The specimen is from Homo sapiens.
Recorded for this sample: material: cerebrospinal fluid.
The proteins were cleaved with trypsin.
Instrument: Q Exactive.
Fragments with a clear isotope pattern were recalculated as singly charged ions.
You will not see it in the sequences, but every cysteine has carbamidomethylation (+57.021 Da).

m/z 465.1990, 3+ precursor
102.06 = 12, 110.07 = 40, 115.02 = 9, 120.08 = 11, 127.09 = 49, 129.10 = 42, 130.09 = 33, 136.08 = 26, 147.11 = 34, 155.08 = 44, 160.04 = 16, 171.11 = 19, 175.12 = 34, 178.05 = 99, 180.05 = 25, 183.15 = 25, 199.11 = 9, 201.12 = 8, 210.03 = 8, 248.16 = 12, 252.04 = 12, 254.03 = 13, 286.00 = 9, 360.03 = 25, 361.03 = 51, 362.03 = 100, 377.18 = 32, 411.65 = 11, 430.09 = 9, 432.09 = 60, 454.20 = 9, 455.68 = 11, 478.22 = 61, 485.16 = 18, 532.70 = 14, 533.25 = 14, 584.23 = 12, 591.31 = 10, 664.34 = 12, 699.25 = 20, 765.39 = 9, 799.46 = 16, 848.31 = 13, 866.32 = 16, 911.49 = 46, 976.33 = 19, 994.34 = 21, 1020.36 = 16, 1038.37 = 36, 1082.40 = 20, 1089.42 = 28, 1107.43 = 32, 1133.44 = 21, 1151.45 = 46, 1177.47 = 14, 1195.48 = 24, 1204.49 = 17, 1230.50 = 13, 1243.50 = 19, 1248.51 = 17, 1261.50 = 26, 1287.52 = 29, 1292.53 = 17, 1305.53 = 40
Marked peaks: y1 +R 175.12, y4 +TCP 533.25, y9 1082.40, y10 +L 1195.48, y11 +P 1292.53, b2 +TP 199.11, y6-H2O++ 377.18, y9-H2O++ 532.70, y10-H2O 1177.47, a2 171.11, immonium H 110.07
Potential peptides:
#1 TPLGDTTHTCPR with a calcium ion in place of two protons (+37.947 Da); the site is not settled [tentative, 40%]
Neutral mass: 1392.575 Da